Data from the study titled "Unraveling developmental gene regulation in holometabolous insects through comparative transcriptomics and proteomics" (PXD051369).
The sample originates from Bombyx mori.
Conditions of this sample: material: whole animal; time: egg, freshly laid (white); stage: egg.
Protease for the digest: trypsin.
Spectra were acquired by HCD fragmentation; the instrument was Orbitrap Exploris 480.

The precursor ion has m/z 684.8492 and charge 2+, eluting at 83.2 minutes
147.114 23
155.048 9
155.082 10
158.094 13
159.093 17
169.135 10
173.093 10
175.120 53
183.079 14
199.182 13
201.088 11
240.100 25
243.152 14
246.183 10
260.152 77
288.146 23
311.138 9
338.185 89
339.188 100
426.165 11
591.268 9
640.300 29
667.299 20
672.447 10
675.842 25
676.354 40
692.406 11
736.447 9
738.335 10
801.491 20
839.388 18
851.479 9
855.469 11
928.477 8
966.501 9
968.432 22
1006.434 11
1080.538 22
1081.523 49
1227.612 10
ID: QQADAYFAEVVK
Estimated probability: 90%
PTMs: none
Calculated monoisotopic mass: 1367.6721 Da
Error: +8.6 ppm
Intensity explained: 25%
Bonds covered: 4 of 11
Peak annotations: {"338.19": "y6-NH3²⁺", "240.10": "b2-NH3", "675.84": "precursor-H2O²⁺", "147.11": "y1", "1006.43": "b9-H2O", "426.17": "b4-NH3", "855.47": "y7", "692.41": "y6", "246.18": "y2", "311.14": "b3-NH3"}